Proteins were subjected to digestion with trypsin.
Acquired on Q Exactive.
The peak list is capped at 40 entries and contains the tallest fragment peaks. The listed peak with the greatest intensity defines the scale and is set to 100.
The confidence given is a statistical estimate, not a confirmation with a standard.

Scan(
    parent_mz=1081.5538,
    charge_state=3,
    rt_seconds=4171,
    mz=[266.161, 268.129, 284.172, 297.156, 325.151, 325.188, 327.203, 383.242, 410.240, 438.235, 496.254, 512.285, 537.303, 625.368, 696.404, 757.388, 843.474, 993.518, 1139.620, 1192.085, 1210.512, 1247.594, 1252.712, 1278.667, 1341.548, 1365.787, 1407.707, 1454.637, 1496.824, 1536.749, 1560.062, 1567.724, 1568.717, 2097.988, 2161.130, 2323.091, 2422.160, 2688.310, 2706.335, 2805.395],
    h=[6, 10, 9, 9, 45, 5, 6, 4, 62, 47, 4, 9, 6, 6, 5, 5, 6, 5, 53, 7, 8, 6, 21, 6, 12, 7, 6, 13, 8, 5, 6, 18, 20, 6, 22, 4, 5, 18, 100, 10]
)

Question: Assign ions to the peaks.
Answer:
- y2 +HK, 284.172
- y3 +V, 383.242
- y4 +E, 512.285
- y5 +I, 625.368
- y6 +A, 696.404
- y7 +F, 843.474
- y10 +PAQ, 1139.620
- y11 +L, 1252.712
- y12 +I, 1365.787
- y13 +M, 1496.824
- y18, 2097.988
- y24, 2706.335
- y25 +V, 2805.395
- b3 +[Gln->pyro-Glu]-QGV, 268.129
- b4 +G, 325.151
- b5 +I, 438.235
- b6 +V, 537.303
- y2-H2O, 266.161
- y24-H2O, 2688.310
- a4, 297.156
- a5, 410.240
- PVQ internal, 325.188
- PVQGN internal, 496.254

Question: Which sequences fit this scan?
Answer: [Gln->pyro-Glu]-QGVGIVPVQGNIC[Carbamidomethyl]SGC[Carbamidomethyl]HMILPAQFAIEVHK - 0.99
Probably co-isolated: IVNWLEEGFKNETGIDLGK (2+, m/z 1081.56): b3 327.203, y12 1278.667, y13 1407.707, y14 1536.749